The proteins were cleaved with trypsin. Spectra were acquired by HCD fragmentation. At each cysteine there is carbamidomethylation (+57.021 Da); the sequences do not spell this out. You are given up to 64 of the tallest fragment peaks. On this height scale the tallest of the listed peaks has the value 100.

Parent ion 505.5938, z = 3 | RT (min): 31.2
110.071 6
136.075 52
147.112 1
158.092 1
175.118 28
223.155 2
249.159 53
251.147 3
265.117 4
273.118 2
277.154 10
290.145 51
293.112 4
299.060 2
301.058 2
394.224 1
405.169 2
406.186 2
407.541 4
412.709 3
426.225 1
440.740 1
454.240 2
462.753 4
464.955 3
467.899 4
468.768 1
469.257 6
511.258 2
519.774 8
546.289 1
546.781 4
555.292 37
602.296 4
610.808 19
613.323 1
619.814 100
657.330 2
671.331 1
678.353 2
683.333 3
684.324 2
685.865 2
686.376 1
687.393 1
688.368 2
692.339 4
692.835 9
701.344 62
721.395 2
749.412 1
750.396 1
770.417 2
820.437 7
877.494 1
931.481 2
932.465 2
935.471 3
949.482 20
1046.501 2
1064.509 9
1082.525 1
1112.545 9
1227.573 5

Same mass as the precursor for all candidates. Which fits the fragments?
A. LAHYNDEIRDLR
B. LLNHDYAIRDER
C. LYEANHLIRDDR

Candidate C. Counting the matched b and y ions gives 4 for A, 3 for B and 11 for C.

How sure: high, 99%
Peak labels:
  175.118 y1
  290.145 y2
  405.169 y3
  394.224 y6(2+)
  462.753 y7(2+)
  519.774 y8(2+)
  555.292 y9(2+)
  619.814 y10(2+)
  701.344 y11(2+)
  467.899 y11(3+)
  277.154 b2
  613.323 b10(2+)
  158.092 y1-NH3
  273.118 y2-NH3
  657.330 y5-NH3
  770.417 y6-NH3
  454.240 y7-NH3(2+)
  511.258 y8-NH3(2+)
  546.289 y9-H2O(2+)
  546.781 y9-NH3(2+)
  610.808 y10-H2O(2+)
  692.339 y11-H2O(2+)
  692.835 y11-NH3(2+)
  249.159 a2
  265.117 int YE-CO
  293.112 int YE
  110.071 immonium H
  136.075 immonium Y